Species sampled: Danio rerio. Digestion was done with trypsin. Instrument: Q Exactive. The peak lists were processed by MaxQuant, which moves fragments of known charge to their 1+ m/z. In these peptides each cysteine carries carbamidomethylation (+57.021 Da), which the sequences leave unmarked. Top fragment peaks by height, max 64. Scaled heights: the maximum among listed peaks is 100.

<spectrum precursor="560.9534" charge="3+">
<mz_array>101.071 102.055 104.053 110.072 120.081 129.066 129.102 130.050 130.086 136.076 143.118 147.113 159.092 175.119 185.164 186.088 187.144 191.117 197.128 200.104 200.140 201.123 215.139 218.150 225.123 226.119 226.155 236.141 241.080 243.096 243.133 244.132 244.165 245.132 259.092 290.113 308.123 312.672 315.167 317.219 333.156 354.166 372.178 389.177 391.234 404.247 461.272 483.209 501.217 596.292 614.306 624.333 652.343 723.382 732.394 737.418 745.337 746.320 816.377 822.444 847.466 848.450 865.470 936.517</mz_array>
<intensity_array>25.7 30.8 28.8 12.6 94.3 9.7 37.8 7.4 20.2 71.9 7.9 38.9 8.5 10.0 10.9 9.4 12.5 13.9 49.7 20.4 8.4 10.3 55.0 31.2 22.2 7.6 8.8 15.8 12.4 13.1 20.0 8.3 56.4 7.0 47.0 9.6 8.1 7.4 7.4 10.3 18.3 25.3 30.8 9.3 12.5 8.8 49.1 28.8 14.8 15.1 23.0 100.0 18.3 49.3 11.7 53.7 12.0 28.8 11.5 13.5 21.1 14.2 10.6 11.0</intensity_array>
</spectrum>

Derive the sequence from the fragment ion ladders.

Neutral precursor mass: 1679.838 Da, from m/z 560.9534 at charge 3+.

y series | from C-terminus | start H2O + H+ (19.018):
y1 147.113: +128.095 = K
y2 218.150: +71.037 = A
y3 317.219: +99.069 = V
y4 404.247: +87.028 = S
y5 461.272: +57.025 = G
y6 624.333: +163.061 = Y
y7 737.418: +113.085 = L/I
y8 865.470: +128.052 = Q
y9 936.517: +71.047 = A
Interval from the last y ion to the full peptide (MH+): 744.33 = unidentified residues

b series, read from the N-terminus, beginning at a proton (1.007):
b2 243.133: +242.126 = maybe E + L/I, or K + N; order not shown
b3 372.178: +129.045 = E
b4 501.217: +129.039 = E
b5 614.306: +113.089 = L/I
b6 745.337: +131.031 = M
b7 816.377: +71.040 = A

What the steps support is <242.126>EELMAQLYGSVAK; they leave the rest open. L stands for leucine or isoleucine, which have the same mass.

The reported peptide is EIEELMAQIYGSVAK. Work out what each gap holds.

- EI: calculated 242.127, observed 242.126
The whole peptide comes to 1679.844 Da, against 1679.838 measured.

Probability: 99%
Fragment annotation:
- imm Q, 101.071
- a1, 102.055
- imm M, 104.053
- y1-18, 129.102
- y1-17, 130.086
- imm Y, 136.076
- y1, 147.113
- internal AQ, 200.104
- y2-18, 200.140
- y2-17, 201.123
- a2, 215.139
- y2, 218.150
- b2-18, 225.123
- internal EE-18, 241.080
- b2, 243.133
- internal LM, 245.132
- internal EE, 259.092
- internal YGS-18, 290.113
- internal YGS, 308.123
- y6^2, 312.672
- internal GSVA, 315.167
- y3, 317.219
- b3-18, 354.166
- b3, 372.178
- y4, 404.247
- y5, 461.272
- b4-18, 483.209
- b4, 501.217
- b5-18, 596.292
- b5, 614.306
- y6, 624.333
- y7, 737.418
- b6, 745.337
- b7, 816.377
- y8-18, 847.466
- y8-17, 848.450
- y8, 865.470
- y9, 936.517